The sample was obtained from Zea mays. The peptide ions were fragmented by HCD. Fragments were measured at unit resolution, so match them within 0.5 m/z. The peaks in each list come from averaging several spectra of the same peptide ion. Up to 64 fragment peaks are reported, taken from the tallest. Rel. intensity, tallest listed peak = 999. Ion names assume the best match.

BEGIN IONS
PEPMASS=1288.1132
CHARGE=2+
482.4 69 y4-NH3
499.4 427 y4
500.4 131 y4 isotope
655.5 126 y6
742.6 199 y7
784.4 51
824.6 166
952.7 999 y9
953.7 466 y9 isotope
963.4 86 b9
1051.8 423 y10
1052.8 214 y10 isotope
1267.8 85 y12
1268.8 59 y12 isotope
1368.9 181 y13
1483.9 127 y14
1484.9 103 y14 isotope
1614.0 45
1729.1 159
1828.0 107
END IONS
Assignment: M[+15.9949]SNDDGLVDEDTTDVPISGVPVRK
Certainty: probable, 90%
PTMs: oxidation on M1; Monoisotopic mass: 2574.2119 Da; Order not shown by the fragments: M1-D9, T13-D14, P16-I17, G19-V20, P21-K24